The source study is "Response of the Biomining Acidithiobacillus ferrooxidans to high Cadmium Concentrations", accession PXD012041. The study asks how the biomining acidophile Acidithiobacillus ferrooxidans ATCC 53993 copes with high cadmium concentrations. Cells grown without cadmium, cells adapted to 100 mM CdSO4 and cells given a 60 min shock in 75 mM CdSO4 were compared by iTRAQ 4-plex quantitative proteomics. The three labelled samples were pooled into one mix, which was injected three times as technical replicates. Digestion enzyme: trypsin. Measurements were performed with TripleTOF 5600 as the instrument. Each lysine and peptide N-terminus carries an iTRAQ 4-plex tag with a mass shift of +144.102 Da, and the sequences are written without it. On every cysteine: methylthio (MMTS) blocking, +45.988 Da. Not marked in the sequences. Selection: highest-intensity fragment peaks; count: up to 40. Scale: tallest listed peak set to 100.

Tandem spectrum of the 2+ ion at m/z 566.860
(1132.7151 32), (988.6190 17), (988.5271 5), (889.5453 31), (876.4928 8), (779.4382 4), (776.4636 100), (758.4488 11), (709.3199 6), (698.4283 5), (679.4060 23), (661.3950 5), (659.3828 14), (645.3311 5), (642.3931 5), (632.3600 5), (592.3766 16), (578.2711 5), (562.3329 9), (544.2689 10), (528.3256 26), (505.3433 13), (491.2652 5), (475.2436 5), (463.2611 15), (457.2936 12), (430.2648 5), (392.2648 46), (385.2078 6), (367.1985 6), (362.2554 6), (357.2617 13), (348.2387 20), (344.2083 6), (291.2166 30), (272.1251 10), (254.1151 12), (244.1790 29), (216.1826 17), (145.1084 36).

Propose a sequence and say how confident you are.
1) VLPSSITK, firm

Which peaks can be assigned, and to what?
145.1084 -> cleaved tag; 216.1826 -> a1; 244.1790 -> b1; 254.1151 -> internal PSS-H2O; 272.1251 -> internal PSS; 291.2166 -> y1; 357.2617 -> b2; 385.2078 -> internal LPSS; 392.2648 -> y2; 505.3433 -> y3; 592.3766 -> y4; 661.3950 -> y5-H2O; 679.4060 -> y5; 758.4488 -> y6-H2O; 776.4636 -> y6; 889.5453 -> y7; 1132.7151 -> precursor

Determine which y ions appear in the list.
y1, y2, y3, y4, y5, y6 and y7.

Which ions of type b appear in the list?
b1 and b2.